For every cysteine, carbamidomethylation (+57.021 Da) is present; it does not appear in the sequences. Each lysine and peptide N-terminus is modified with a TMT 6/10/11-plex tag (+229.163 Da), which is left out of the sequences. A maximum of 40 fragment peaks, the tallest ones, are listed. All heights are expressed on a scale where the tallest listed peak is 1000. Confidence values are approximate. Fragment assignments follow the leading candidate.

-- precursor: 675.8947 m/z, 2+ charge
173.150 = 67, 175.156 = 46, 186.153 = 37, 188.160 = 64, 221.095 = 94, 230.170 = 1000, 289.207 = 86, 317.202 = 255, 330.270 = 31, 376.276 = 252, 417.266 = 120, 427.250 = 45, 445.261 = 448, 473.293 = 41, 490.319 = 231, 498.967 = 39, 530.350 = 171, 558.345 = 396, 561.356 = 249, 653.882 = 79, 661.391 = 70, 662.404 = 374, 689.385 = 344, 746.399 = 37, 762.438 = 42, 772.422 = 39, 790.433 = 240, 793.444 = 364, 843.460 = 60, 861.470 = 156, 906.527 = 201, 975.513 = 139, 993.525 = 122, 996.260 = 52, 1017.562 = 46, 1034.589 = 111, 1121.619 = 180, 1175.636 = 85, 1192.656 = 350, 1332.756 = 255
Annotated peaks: 376.276 is y1 +K | 490.319 is y2 +N | 561.356 is y3 +A | 662.404 is y4 +T | 793.444 is y5 +M | 906.527 is y6 +L | 1034.589 is y7 +Q | 317.202 is b1 +S | 445.261 is b2 +Q | 558.345 is b3 +L | 689.385 is b4 +M | 790.433 is b5 +T | 861.470 is b6 +A | 975.513 is b7 +N | 473.293 is y2-NH3 | 1017.562 is y7-NH3 | 427.250 is b2-H2O | 772.422 is b5-H2O | 843.460 is b6-H2O | 289.207 is a1 | 417.266 is a2 | 530.350 is a3 | 661.391 is a4 | 762.438 is a5 | 230.170 is cleaved tag
Top hit: SQLMTANK
Probability correct: 0.99
Formula: C52[13C]8H105N13[15N]2O17S; Mass error: +0.4 ppm; Explained intensity: 78%; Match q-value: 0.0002; From protein: Small ribosomal subunit protein bS20 (rpsT, Q99TR3); Protein positions: 76-83; Precursor neutral mass: 1349.775 Da; Residues the ladder does not order: none

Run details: Source species: Staphylococcus aureus. Sample conditions: tmt mix: ticagrelor doses and temperatures (2D thermal proteome profiling). The peptides result from digestion with trypsin. Instrument | Q Exactive.